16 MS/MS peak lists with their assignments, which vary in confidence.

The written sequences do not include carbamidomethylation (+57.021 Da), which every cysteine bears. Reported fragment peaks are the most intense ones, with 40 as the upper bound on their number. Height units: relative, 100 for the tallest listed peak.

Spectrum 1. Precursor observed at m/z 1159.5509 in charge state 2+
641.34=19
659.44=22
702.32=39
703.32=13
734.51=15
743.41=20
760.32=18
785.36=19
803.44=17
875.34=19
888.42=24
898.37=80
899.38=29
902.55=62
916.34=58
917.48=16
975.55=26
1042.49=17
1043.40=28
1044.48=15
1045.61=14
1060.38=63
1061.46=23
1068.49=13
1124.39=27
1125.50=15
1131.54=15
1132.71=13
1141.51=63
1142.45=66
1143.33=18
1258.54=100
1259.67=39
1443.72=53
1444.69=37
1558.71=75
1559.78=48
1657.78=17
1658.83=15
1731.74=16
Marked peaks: 734.51 -> y6, 902.55 -> y8, 1258.54 -> y11, 1443.72 -> y13, 1558.71 -> y14, 1657.78 -> y15, 760.32 -> b6, 875.34 -> b7, 1060.38 -> b9, 1731.74 -> b15, 743.41 -> b6-NH3, 1042.49 -> b9-H2O, 1043.40 -> b9-NH3, 1141.51 -> b10-H2O, 1131.54 -> a10, 1061.46 -> b9 13C, 1259.67 -> y11 13C, 1444.69 -> y13 13C, 1559.78 -> y14 13C, 1658.83 -> y15 13C
Putative peptide: NCICLVDGQVPCPAFETLPK
How sure: strong
Molecular formula: C100H160N26O31S3
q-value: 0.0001
Observed mass: 2317.087 Da

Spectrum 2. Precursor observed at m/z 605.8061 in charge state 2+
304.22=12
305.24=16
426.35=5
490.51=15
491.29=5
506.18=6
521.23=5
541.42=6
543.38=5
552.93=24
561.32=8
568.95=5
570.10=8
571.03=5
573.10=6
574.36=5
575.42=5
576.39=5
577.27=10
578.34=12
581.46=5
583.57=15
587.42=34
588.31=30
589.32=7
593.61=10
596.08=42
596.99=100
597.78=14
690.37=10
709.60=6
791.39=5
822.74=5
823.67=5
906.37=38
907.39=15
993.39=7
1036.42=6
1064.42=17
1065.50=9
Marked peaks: 305.24 -> y3, 521.23 -> y5, 577.27 -> b4, 690.37 -> b5, 791.39 -> b6, 906.37 -> b7, 993.39 -> b8, 1064.42 -> b9, 596.99 -> parent-H2O++, 1065.50 -> b9 13C
Putative peptide: REYQLTDSAK
How sure: very strong
Molecular formula: C51H83N15O19
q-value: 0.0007
Source protein: Guanine nucleotide-binding protein subunit alpha (CGI_10011708, K1QAV0)
Protein's organism: Magallana gigas
Observed mass: 1209.598 Da

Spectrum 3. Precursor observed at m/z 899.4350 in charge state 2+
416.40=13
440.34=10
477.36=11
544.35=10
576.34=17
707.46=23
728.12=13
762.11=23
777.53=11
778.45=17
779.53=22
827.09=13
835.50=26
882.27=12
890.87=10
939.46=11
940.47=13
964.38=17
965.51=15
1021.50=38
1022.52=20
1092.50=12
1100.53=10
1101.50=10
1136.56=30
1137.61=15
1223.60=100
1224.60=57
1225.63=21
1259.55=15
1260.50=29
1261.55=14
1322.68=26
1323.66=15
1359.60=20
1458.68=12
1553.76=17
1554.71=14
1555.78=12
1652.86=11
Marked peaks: 728.12 -> y6, 939.46 -> y8, 1259.55 -> y10, 440.34 -> b4
Putative peptide: LQVVVCCPNYSAYPK
How sure: strong
Molecular formula: C80H124N20O23S2
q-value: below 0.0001
Observed mass: 1796.855 Da

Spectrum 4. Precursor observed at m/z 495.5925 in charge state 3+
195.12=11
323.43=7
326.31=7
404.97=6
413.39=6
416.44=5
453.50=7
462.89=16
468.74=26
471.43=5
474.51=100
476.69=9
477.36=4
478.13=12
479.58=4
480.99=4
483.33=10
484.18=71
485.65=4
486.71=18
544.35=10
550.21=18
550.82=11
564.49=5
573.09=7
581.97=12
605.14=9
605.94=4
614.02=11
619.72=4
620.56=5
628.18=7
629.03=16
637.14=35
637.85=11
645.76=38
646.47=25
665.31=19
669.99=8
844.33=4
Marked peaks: 416.44 -> y3, 544.35 -> y4, 453.50 -> y7++, 581.97 -> y9++, 645.76 -> y10++, 476.69 -> y11+++, 195.12 -> b2, 471.43 -> b8++, 669.99 -> b11++, 637.14 -> y10-H2O++
Putative peptide: GHQQEM(ox)LTQIRK
How sure: very strong
Molecular formula: C61H105N21O20S
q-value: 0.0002
Observed mass: 1483.756 Da

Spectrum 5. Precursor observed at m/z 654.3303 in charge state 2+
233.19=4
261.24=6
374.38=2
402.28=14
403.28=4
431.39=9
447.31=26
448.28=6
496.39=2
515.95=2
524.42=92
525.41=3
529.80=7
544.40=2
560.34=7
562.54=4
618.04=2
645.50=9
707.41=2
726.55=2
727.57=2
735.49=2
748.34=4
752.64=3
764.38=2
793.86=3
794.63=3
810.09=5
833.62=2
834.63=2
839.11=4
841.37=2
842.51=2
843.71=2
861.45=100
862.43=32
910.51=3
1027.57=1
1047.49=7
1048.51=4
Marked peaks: 560.34 -> y5, 764.38 -> y7, 861.45 -> y8, 431.39 -> y8++, 1047.49 -> y9, 524.42 -> y9++, 261.24 -> b2, 447.31 -> b3, 544.40 -> b4, 748.34 -> b6, 233.19 -> a2, 645.50 -> parent-H2O++, 448.28 -> b3 13C, 862.43 -> y8 13C, 1048.51 -> y9 13C
Putative peptide: FLWPGFGDNVR
How sure: very strong
Molecular formula: C63H86N16O15
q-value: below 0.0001
Observed mass: 1306.646 Da

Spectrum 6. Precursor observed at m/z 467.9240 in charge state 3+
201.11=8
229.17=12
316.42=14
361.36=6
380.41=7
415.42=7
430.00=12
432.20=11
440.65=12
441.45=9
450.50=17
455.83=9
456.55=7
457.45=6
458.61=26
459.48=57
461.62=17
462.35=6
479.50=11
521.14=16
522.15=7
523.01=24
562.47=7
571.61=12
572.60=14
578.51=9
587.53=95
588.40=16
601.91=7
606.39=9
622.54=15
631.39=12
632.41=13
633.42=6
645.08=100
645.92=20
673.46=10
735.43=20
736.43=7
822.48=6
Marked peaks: 631.39 -> y6, 316.42 -> y6++, 380.41 -> y7++, 430.00 -> y8++, 479.50 -> y9++, 523.01 -> y10++, 587.53 -> y11++, 645.08 -> y12++, 229.17 -> b2, 571.61 -> b11++, 578.51 -> y11-H2O++, 562.47 -> b11-H2O++, 201.11 -> a2
Putative peptide: IDESVVKPVSSNK
How sure: very strong
Molecular formula: C60H104N16O22
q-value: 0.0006
Observed mass: 1400.750 Da

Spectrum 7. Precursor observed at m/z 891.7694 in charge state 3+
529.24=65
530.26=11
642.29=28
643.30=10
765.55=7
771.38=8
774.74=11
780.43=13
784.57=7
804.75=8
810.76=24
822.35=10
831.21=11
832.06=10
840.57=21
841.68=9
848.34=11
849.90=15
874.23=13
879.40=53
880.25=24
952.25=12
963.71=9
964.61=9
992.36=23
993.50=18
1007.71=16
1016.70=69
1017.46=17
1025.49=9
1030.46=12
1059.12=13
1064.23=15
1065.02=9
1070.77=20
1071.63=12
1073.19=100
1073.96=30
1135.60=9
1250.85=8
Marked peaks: 529.24 -> y4, 642.29 -> y5, 771.38 -> y6, 1030.46 -> y8, 765.55 -> b13++, 822.35 -> b14++, 952.25 -> b16++, 1016.70 -> b17++, 1073.19 -> b18++, 879.40 -> b15-H2O++ or b15-NH3++, 530.26 -> y4 13C, 643.30 -> y5 13C
Putative peptide: ESLLGEENKGFYYLMQELPQER
How sure: weak
Observed mass: 2672.286 Da

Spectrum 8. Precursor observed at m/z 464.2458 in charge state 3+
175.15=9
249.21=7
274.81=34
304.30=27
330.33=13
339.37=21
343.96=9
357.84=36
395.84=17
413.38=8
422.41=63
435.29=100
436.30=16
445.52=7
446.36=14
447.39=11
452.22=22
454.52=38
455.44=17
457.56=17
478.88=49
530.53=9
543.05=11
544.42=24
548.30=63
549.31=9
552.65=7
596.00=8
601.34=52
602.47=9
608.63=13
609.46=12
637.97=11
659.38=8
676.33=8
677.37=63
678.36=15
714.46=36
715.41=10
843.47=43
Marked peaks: 175.15 -> y1, 304.30 -> y2, 435.29 -> y3, 548.30 -> y4, 274.81 -> y4++, 677.37 -> y5, 339.37 -> y5++, 395.84 -> y6++, 452.22 -> y7++, 601.34 -> b5, 714.46 -> b6, 357.84 -> b6++, 843.47 -> b7, 422.41 -> b7++, 478.88 -> b8++, 544.42 -> b9++, 659.38 -> y5-H2O, 330.33 -> y5-H2O++, 413.38 -> b7-H2O++, 436.30 -> y3 13C, 549.31 -> y4 13C, 602.47 -> b5 13C, 678.36 -> y5 13C, 715.41 -> b6 13C
Putative peptide: KTEELLELMER
How sure: very strong
Molecular formula: C59H103N15O21S
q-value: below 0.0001
Observed mass: 1389.716 Da

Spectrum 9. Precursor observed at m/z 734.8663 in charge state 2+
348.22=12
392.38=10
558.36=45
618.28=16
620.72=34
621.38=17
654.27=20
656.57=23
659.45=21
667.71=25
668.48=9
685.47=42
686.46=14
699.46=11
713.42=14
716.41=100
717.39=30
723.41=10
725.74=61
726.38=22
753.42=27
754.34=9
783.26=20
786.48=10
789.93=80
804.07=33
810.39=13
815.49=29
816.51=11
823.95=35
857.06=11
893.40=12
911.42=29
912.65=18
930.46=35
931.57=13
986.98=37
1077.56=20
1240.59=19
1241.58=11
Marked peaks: 348.22 -> y3, 558.36 -> y5, 659.45 -> y6, 716.41 -> y7, 815.49 -> y8, 930.46 -> y9, 1077.56 -> y10, 1240.59 -> y11, 620.72 -> y11++, 685.47 -> y12++, 654.27 -> b5, 753.42 -> b6, 810.39 -> b7, 911.42 -> b8, 699.46 -> y7-NH3, 893.40 -> b8-H2O, 725.74 -> parent-H2O++, 717.39 -> y7 13C, 754.34 -> b6 13C, 816.51 -> y8 13C, 931.57 -> y9 13C, 1241.58 -> y11 13C
Putative peptide: VEYFDVGTPLSNK
How sure: very strong
Molecular formula: C67H101N15O22
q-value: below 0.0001
Observed mass: 1467.718 Da

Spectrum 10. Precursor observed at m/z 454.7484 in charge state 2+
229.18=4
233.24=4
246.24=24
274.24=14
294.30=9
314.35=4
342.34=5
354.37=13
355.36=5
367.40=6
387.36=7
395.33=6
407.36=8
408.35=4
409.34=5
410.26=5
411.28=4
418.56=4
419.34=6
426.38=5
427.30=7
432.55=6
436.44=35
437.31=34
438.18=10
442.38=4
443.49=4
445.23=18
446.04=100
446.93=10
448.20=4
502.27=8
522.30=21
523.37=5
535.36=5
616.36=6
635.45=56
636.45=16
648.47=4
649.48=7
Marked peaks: 294.30 -> y2, 407.36 -> y3, 522.30 -> y4, 635.45 -> y5, 274.24 -> b2, 387.36 -> b3, 502.27 -> b4, 246.24 -> a2, 446.04 -> parent-H2O++, 523.37 -> y4 13C, 636.45 -> y5 13C
Putative peptide: CLIDIFK
How sure: strong
Molecular formula: C42H69N9O11S
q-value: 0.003
Source protein: BTB domain-containing protein (A0A8W8JZV6)
Protein's organism: Magallana gigas
Observed mass: 907.482 Da

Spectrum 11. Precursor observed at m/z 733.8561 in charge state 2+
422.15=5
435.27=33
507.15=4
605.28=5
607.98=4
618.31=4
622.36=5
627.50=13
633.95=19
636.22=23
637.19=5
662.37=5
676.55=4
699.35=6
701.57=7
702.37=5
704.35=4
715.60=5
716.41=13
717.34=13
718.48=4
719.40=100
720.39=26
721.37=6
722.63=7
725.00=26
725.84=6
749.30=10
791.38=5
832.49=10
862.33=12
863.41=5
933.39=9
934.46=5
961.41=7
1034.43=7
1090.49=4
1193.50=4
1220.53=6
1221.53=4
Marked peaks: 662.37 -> y6, 791.38 -> y7, 862.33 -> y8, 933.39 -> y9, 1034.43 -> y10, 1220.53 -> y12, 605.28 -> b6, 725.00 -> parent-H2O++, 863.41 -> y8 13C, 934.46 -> y9 13C, 1221.53 -> y12 13C
Putative peptide: M(ox)VDATAAESDLISK
How sure: strong
Molecular formula: C60H103N15O25S
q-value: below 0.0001
Observed mass: 1465.698 Da

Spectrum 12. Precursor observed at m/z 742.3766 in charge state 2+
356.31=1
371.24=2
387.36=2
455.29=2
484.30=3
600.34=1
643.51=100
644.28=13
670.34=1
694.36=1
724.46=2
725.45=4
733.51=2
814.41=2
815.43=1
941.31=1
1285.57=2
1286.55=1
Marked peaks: 814.41 -> y8, 643.51 -> y13++, 670.34 -> b7, 815.43 -> y8 13C
Putative peptide: VVPGEGMPVSADPTK
How sure: weak
Observed mass: 1482.739 Da

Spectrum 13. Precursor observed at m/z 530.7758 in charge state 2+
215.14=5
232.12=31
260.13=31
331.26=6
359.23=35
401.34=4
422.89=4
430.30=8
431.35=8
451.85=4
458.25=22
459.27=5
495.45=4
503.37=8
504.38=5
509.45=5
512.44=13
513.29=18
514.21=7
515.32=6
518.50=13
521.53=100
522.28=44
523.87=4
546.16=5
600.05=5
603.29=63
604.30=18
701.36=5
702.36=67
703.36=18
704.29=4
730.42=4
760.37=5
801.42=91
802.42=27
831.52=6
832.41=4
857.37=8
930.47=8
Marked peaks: 603.29 -> y7, 702.36 -> y8, 801.42 -> y9, 401.34 -> y9++, 260.13 -> b2, 359.23 -> b3, 458.25 -> b4, 515.32 -> b5, 857.37 -> b9, 232.12 -> a2, 331.26 -> a3, 430.30 -> a4, 730.42 -> a8, 521.53 -> parent-H2O++, 459.27 -> b4 13C, 604.30 -> y7 13C, 703.36 -> y8 13C, 802.42 -> y9 13C
Putative peptide: CVVVGDGAVGK
How sure: moderate
Other contenders: CVVVGDAGVGK - very weak
The evidence is split between these peptides.
Observed mass: 1059.537 Da

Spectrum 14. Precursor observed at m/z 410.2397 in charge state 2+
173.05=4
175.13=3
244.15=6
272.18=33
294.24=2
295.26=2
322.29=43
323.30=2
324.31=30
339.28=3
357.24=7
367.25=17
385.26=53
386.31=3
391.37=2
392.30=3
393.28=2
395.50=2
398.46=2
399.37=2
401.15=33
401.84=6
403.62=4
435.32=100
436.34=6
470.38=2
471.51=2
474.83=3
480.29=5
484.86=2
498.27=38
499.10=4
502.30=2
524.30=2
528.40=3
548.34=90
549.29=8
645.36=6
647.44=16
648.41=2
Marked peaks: 175.13 -> y1, 322.29 -> y2, 435.32 -> y3, 548.34 -> y4, 647.44 -> y5, 324.31 -> y5++, 173.05 -> b2, 272.18 -> b3, 385.26 -> b4, 498.27 -> b5, 645.36 -> b6, 367.25 -> b4-H2O, 480.29 -> b5-H2O, 244.15 -> a3, 357.24 -> a4, 401.15 -> parent-H2O++, 386.31 -> b4 13C, 436.34 -> y3 13C, 499.10 -> b5 13C, 549.29 -> y4 13C, 648.41 -> y5 13C
Putative peptide: GDVLIFR
How sure: very strong
Molecular formula: C38H62N10O10
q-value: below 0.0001
Observed mass: 818.465 Da

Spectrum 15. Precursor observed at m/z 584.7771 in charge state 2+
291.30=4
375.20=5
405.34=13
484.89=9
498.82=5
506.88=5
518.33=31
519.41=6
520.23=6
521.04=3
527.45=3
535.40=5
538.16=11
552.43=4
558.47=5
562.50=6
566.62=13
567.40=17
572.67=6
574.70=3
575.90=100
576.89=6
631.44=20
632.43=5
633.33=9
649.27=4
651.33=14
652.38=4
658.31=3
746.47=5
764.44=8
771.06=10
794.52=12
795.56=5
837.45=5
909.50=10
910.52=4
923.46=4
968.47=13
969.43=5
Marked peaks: 291.30 -> y3, 405.34 -> y4, 518.33 -> y5, 631.44 -> y6, 794.52 -> y7, 909.50 -> y8, 498.82 -> y9++, 527.45 -> y10++, 375.20 -> b4, 538.16 -> b5, 651.33 -> b6, 764.44 -> b7, 633.33 -> b6-H2O, 746.47 -> b7-H2O, 575.90 -> parent-H2O++, 519.41 -> y5 13C, 632.43 -> y6 13C, 652.38 -> b6 13C, 795.56 -> y7 13C, 910.52 -> y8 13C
Putative peptide: DGSDYILNGSK
How sure: very strong
Molecular formula: C49H77N13O20
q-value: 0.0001
Observed mass: 1167.540 Da

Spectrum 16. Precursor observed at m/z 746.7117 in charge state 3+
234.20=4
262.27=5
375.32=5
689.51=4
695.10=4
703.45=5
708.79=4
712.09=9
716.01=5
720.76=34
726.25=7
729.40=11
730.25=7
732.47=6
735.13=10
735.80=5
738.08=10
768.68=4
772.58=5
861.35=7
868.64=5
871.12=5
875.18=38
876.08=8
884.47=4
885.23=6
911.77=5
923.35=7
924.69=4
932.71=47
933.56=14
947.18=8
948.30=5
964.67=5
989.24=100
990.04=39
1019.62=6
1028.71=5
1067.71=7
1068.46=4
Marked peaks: 861.35 -> y7, 932.71 -> y16++, 989.24 -> y17++, 689.51 -> b12++, 875.18 -> y15++ or b15++
Putative peptide: NFLDPSEIFKGEIEETIEK
How sure: strong
Molecular formula: C101H156N22O35
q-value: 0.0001
Observed mass: 2237.113 Da

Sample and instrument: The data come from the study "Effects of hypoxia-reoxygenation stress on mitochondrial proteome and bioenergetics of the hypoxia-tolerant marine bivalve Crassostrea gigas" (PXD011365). The sample was taken from Magallana gigas. The enzyme used for digestion was trypsin. Fragments were measured at unit resolution, so match them within 0.5 m/z.